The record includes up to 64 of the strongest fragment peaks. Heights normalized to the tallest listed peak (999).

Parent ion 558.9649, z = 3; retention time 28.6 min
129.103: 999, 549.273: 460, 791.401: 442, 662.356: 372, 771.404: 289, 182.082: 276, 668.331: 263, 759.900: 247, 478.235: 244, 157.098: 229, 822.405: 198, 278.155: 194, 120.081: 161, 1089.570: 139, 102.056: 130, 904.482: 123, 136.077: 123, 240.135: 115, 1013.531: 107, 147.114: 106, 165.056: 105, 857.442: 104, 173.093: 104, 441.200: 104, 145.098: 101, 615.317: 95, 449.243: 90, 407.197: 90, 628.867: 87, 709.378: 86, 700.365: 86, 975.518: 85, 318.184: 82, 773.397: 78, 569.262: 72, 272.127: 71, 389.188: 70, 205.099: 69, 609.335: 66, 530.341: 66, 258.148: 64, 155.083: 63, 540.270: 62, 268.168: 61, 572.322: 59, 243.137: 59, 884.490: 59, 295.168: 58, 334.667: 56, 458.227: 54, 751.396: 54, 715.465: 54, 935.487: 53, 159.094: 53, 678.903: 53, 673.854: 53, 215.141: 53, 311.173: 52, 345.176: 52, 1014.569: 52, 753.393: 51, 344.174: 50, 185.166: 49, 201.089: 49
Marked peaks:
- 147.114: y1 +K
- 278.155: y2 +M
- 407.197: y3 +E
- 478.235: y4 +A
- 549.273: y5 +A
- 662.356: y6 +L
- 791.401: y7 +E
- 904.482: y8 +L
- 975.518: y9 +A
- 1089.570: y10 +N
- 609.335: y11++ +K
- 673.854: y12++ +E
- 709.378: y13++ +A
- 759.900: y14++ +T
- 157.098: b2 +GV
- 258.148: b3 +T
- 458.227: b5 +AE
- 700.365: b7 +KN
- 771.404: b8 +A
- 884.490: b9 +L
- 1013.531: b10 +E
- 389.188: y3-H2O
- 773.397: y7-H2O
- 240.135: b3-H2O
- 311.173: b4-H2O
- 753.393: b8-H2O
- 129.103: a2
- 145.098: internal TA-CO
- 155.083: internal TA-H2O
- 173.093: internal TA
- 201.089: internal AE
- 215.141: internal LE-CO
- 243.137: internal LE
- 272.127: internal AAE
- 102.056: Imm-E
Putative peptide: GVTAEKNALELAAEMK
Probability correct: 99%
Mass error: +4.2 ppm; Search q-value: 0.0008; Protein match: 1-(5-phosphoribosyl)-5-[(5-phosphoribosylamino)methylideneamino] imidazole-4-carboxamide isomerase (hisA, A0A1M6IUJ5); Location: 141-156; Neutral mass: 1673.873 Da; Peptide ends: one end was not made by the enzyme; Residues whose order the peaks leave open: G1-V2

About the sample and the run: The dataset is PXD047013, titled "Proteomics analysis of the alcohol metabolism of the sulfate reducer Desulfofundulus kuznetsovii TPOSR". The specimen is from Desulfofundulus sp. TPOSR. Experimental condition: strain: TPOSR (DSM 110707); genome: GCF_011393055.1; material: cells; treatment: methanol (20 mM) as electron donor; time: mid-exponential phase. Digestion of the proteins employed trypsin. The spectra come from Orbitrap Exploris 480, and fragmentation was by HCD.